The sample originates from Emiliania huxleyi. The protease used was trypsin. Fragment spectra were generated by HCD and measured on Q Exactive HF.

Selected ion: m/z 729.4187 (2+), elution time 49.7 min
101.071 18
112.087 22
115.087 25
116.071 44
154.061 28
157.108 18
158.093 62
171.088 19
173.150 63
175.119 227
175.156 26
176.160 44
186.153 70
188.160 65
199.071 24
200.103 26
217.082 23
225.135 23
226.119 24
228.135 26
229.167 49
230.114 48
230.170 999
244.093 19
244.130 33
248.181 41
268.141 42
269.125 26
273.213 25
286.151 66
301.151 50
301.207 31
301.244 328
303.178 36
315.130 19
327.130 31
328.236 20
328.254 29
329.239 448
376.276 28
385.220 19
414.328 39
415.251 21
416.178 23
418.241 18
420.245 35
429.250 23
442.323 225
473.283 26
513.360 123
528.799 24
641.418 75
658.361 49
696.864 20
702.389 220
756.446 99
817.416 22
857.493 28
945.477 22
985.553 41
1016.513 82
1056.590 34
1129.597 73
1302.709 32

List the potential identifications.
[TMT6plex]-VIAQDTQAVQR
Conf.: secure

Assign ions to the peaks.
230.170,tag ion
329.239,b1
301.244,a1
175.119,y1
442.323,b2
702.389,y6
513.360,b3
756.446,b5
1016.513,y9
641.418,b4
1129.597,y10
286.151,y2-NH3
158.093,y1-NH3
301.151,internal TQA
230.114,internal TQ
985.553,b7
414.328,a2
303.178,y2
1056.590,b8
857.493,b6
228.135,internal VQ
200.103,internal AQ
473.283,y4
199.071,internal DT-H2O
416.178,internal AQDT
217.082,internal DT
817.416,y7
112.087,Imm-R-NH3
945.477,y8
385.220,y3-NH3
315.130,internal AQD
244.093,internal QD
157.108,y1-H2O
101.071,Imm-Q

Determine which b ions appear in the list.
b1, b2, b3, b4, b5, b6, b7 and b8.